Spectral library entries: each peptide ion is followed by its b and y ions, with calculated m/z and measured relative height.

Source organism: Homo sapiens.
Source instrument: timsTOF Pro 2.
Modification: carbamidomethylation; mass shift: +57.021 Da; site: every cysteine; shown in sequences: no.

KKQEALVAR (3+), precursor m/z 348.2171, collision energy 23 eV
246.16,0.461 y2;257.20,0.146 b2;345.22,1.000 y3;385.26,0.298 b3;458.31,0.461 y4;514.30,0.540 b4
529.35,0.960 y5;585.34,0.281 b5;658.39,0.202 y6;698.42,0.287 b6;786.45,0.253 y7;797.49,0.326 b7

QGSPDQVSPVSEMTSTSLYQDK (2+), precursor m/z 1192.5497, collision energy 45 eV
390.20,0.466 y3;485.20,1.000 b5;553.26,0.466 y4;613.26,0.126 b6;712.33,0.447 b7;753.38,0.107 y6
799.36,0.524 b8;995.48,0.417 b10;1042.51,0.427 y9;1173.55,0.534 y10;1389.62,0.437 y12;1672.77,0.097 y15

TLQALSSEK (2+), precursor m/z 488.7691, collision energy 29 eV
215.14,0.110 b2;276.16,0.054 y2;343.20,0.040 b3;363.19,0.090 y3;414.23,0.055 b4;450.22,0.218 y4
527.32,0.027 b5;563.30,0.345 y5;634.34,0.663 y6;762.40,1.000 y7;875.48,0.055 y8

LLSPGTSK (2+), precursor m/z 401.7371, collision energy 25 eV
227.18,0.047 b2;234.14,0.047 y2;335.19,0.067 y3;392.21,0.087 y4;468.28,0.006 b5;569.33,0.021 b6
576.30,0.118 y6;656.36,0.049 b7;689.38,1.000 y7

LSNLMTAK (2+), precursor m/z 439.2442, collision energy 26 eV
315.17,0.305 b3;319.20,0.167 y3;428.25,0.778 b4;450.24,0.264 y4;563.32,0.310 y5;660.34,0.234 b6
677.37,0.829 y6;764.40,1.000 y7

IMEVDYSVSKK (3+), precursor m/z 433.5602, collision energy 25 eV
275.21,1.000 y2;356.21,0.515 y6^2;362.24,0.475 y3;374.17,0.673 b3;461.31,0.555 y4;463.25,0.673 y8^2
473.24,0.426 b4;527.77,0.733 y9^2;548.34,0.792 y5;588.27,0.238 b5;593.29,1.000 y10^2;711.40,0.644 y6
751.33,0.515 b6;826.43,0.703 y7;925.50,0.564 y8;1054.54,0.495 y9

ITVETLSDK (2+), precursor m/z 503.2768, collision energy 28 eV
215.14,0.837 b2;349.17,0.650 y3;462.26,0.639 y4;563.30,0.416 y5;692.35,0.584 y6;791.41,0.886 y7
892.46,1.000 y8

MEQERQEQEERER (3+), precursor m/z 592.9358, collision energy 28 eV
295.16,1.000 y4^2;423.71,0.418 y6^2;488.23,0.319 y7^2;518.19,0.291 b4;552.26,0.404 y8^2;594.75,0.071 b9^2
630.31,0.546 y9^2;718.35,0.702 y5;737.32,0.340 b11^2;758.86,0.610 y11^2;801.84,0.936 b12^2;802.35,0.518 b6
823.38,0.503 y12^2;846.41,0.085 y6;931.39,0.227 b7;975.45,0.227 y7;1188.49,0.347 b9;1317.54,0.503 b10

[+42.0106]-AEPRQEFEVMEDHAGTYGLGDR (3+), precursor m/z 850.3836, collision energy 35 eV
391.20,0.458 y7^2;517.27,0.365 y5;523.75,0.869 y10^2;581.27,0.607 y11^2;645.79,0.794 y12^2;680.34,0.430 y6
753.35,0.542 b6;760.84,0.673 y14^2;820.85,1.000 b13^2;838.41,0.448 y8;856.37,0.972 b14^2;884.88,0.514 b15^2
900.42,0.430 b7;909.44,0.514 y9;1016.94,0.505 b17^2;1027.45,0.122 y18^2;1029.46,0.393 b8;1045.45,0.383 b18^2
1101.99,0.626 b19^2;1128.53,0.813 b9;1188.02,0.122 b21^2;1388.62,0.617 b11;1503.64,0.542 b12

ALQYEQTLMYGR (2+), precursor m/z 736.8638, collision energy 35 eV
313.19,0.879 b3;395.20,0.374 y3;605.29,0.277 b5;639.33,0.759 y5;733.35,0.735 b6;740.38,0.639 y6
834.40,1.000 b7;868.43,0.133 y7;997.48,0.542 y8;1160.54,0.265 y9

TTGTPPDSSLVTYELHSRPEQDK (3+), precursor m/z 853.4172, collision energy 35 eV
260.12,0.224 b3;361.17,0.411 b4;458.22,0.260 b5;616.29,0.214 y5;701.34,0.234 y11^2;757.34,0.151 b8
772.39,0.141 y6;801.40,0.271 y13^2;901.46,0.266 y15^2;944.97,0.297 y16^2;957.45,0.307 b10;1002.49,0.224 y17^2
1051.01,0.375 y18^2;1056.52,0.219 b11;1099.54,1.000 y19^2;1150.06,0.255 y20^2;1178.57,0.146 y21^2

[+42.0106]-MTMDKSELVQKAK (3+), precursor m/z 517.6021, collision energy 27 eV
287.19,0.338 y5^2;343.73,0.347 y6^2;346.24,0.225 y3;474.30,0.579 y4;515.82,0.621 y9^2;521.17,0.042 b4
539.25,0.113 b9^2;573.33,0.232 y10^2;573.37,0.183 y5;638.85,0.637 y11^2;686.46,0.254 y6;689.37,1.000 y12^2
702.85,0.225 b12^2;736.30,0.087 b6;815.50,0.125 y7;865.34,0.161 b7;902.53,0.199 y8;978.43,0.148 b8
1030.63,0.180 y9;1205.55,0.032 b10